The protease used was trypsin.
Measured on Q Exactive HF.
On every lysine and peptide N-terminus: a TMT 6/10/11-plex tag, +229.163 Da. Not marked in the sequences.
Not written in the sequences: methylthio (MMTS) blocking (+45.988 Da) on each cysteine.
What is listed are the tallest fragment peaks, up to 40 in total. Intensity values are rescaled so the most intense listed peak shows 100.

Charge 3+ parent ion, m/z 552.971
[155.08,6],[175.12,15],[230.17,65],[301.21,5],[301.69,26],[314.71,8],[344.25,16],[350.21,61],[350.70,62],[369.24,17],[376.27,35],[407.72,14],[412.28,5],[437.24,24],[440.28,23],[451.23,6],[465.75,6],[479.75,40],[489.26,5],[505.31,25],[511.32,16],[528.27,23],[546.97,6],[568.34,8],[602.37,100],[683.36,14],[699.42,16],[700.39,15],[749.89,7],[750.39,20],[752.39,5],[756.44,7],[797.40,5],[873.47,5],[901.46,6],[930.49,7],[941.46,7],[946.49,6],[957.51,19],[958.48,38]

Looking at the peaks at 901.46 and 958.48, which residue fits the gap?
The step is 57.02; glycine (G) has residue mass 57.02 and matches it.

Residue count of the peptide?
Peptide length = 13 residues.

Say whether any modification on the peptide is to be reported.
No reportable modification.

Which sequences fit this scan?
1. RAAGDGGSGPPEK [99%]

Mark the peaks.
602.37 (y3); 230.17 (intact tag); 350.70 (b5²⁺); 350.21 (y4²⁺); 479.75 (b9²⁺); 958.48 (b9); 376.27 (y1); 301.69 (y3²⁺); 505.31 (y2); 440.28 (b2-NH3); 528.27 (b10²⁺); 957.51 (y8); 511.32 (b3-NH3); 699.42 (y4); 700.39 (b5); 683.36 (b5-NH3); 407.72 (b7²⁺); 568.34 (b4-NH3); 756.44 (y5); 941.46 (b9-NH3); 930.49 (a9); 546.97 (precursor-H2O³⁺); 451.23 (b8²⁺); 155.08 (internal GP); 901.46 (b8); 797.40 (b7-NH3); 873.47 (a8)